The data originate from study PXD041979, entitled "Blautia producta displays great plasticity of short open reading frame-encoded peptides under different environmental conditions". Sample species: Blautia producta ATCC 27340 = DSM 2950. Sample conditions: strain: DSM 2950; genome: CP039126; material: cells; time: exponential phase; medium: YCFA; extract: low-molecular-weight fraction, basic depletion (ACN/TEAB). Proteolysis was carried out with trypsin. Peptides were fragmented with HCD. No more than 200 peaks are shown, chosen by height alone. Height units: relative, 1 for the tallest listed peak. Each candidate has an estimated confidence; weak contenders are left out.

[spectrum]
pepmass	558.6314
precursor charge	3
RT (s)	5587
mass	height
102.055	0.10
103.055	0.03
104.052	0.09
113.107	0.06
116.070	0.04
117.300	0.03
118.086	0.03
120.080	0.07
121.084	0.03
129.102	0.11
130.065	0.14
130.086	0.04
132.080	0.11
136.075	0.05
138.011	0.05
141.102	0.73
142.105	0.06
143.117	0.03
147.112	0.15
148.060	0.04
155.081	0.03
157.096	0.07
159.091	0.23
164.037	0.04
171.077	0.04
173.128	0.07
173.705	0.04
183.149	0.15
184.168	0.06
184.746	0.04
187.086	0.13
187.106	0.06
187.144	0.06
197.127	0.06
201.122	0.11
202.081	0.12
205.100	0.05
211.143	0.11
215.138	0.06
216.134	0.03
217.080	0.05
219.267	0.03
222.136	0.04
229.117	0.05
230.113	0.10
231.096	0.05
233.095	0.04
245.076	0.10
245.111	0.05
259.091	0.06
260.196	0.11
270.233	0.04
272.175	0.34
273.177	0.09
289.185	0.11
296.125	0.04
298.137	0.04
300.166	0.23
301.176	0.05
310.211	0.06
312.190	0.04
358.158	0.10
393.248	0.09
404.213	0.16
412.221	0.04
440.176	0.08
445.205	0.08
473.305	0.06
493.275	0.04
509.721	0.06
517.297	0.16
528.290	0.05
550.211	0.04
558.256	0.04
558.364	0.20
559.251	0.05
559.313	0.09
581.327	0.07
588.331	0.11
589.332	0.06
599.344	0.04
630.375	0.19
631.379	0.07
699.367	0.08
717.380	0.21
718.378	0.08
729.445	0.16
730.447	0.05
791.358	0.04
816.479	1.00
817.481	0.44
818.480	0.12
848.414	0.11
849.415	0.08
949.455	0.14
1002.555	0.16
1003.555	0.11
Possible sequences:
1. SNPIVTITMEDGGVIK 99%
Modified residues: none | Formula: C72H124N18O25S | Calculated monoisotopic mass: 1672.8706 Da | Error: +1.1 ppm | Matched intensity: 18% | Bonds covered: 9 of 15 | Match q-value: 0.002 | Protein: Peptidyl-prolyl cis-trans isomerase (ppiB, A0A4P6M684) | Residues: 2-17 | Order not shown by the fragments: S1-N2, P3-I4, V5-I7, G12-V14
Assignments:
imm. E: 102.055
imm. M: 104.052
y1-H2O: 129.102
y1-NH3: 130.086
y1: 147.112
b2: 202.081
y2: 260.196
b4: 412.221
y5: 473.305
b5-H2O: 493.275
y6: 588.331
y6+i: 589.332
y7-H2O: 699.367
y7: 717.380
y7+i: 718.378
y8: 848.414
y8+i: 849.415
y9: 949.455
Likely co-fragmented peptide: IWSVLLDAAK/2 at m/z 558.33, with y3 289.185, y4 404.213, y5 517.297, y6 630.375, y7 729.445, y8 816.479, y9 1002.555